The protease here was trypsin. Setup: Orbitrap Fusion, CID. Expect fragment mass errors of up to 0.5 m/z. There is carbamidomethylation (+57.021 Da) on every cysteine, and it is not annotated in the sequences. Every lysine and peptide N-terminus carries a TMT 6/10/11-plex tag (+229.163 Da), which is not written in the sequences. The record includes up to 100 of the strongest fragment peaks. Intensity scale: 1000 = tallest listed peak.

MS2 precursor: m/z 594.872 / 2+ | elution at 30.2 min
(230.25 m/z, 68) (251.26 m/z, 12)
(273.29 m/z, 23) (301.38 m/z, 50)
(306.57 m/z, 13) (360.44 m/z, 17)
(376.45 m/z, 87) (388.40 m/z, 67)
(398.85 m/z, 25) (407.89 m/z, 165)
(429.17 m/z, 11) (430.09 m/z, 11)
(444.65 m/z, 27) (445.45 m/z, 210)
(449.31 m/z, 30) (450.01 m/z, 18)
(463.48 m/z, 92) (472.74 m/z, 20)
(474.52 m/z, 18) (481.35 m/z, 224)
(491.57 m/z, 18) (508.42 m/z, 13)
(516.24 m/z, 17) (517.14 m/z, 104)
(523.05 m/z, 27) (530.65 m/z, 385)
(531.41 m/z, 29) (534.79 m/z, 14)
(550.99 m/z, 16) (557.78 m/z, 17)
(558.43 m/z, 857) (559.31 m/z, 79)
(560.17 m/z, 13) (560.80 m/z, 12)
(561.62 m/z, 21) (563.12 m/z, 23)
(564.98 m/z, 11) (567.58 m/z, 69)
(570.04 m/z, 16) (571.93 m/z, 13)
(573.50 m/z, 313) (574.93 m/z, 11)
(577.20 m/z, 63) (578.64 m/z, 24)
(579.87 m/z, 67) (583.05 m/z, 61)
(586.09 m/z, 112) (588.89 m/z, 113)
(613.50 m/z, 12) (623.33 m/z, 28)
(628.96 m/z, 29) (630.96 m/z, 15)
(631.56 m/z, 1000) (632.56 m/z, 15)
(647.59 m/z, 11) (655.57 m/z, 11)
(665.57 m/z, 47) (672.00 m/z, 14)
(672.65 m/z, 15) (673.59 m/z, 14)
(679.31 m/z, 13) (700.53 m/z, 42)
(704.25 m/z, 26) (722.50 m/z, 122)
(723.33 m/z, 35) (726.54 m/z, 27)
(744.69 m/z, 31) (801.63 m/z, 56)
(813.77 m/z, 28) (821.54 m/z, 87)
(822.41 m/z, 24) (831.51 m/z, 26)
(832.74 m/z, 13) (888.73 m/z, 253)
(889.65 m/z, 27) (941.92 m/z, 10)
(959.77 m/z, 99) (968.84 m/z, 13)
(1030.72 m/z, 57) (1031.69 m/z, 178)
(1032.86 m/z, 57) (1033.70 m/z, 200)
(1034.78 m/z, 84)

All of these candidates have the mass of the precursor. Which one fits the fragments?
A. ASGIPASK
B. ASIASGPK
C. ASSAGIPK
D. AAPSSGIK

Answer A: ASGIPASK.

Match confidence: 99%
Fragment matches: 273.29 (a1+), 301.38 (b1+), 376.45 (y1+), 388.40 (b2+), 445.45 (b3+), 463.48 (y2+), 558.43 (b4+), 559.31 (b4+ isotope), 586.09 (parent-H2O++), 631.56 (y4+), 632.56 (y4+ isotope), 726.54 (b6+), 744.69 (y5+), 801.63 (y6+), 888.73 (y7+), 889.65 (y7+ isotope)